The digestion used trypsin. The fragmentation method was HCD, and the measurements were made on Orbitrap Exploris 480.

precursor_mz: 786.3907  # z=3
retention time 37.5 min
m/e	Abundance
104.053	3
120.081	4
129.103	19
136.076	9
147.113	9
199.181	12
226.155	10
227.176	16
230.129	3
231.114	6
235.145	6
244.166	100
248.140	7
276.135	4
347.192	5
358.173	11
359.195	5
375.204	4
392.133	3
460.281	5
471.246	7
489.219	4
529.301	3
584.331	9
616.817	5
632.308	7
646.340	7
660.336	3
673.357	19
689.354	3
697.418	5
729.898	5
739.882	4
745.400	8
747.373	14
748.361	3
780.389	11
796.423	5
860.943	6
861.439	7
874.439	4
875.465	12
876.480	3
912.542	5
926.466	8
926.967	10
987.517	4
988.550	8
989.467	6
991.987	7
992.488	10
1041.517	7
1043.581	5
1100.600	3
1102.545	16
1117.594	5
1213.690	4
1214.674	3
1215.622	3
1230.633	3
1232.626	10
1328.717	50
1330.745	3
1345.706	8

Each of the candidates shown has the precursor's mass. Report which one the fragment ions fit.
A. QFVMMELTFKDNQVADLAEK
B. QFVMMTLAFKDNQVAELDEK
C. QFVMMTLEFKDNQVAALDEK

Pick A, QFVMMELTFKDNQVADLAEK.

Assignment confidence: 99%
Peak annotations:
immonium M 104.053
immonium F 120.081
y1-H2O 129.103
y1 147.113
a2 248.140
b2 276.135
y3 347.192
b3-NH3 358.173
b3 375.204
int MME 392.133
y4 460.281
b4-NH3 489.219
y6 646.340
y12++ 689.354
y13++ 739.882
y7 745.400
parent-H2O+++ 780.389
y14++ 796.423
y15++ 860.943
y15++ isotope 861.439
y16++ 926.466
y16++ isotope 926.967
y9 987.517
y17++ 991.987
y17++ isotope 992.488
b18++ 1041.517
y10 1102.545
y11 1230.633
Apparently also in the isolation window: LLLDELKSMGIDPK, 2+, precursor 786.44. Ions: b2 227.176, y2 244.166, y3 359.195, y5 529.301, b5 584.331, y6 660.336, b6 697.418, y7 747.373, y8 875.465, b8 912.542, y9 988.550, b9 1043.581, b10 1100.600, y10 1117.594, b11 1213.690, y11 1232.626, b12 1328.717, y12 1345.706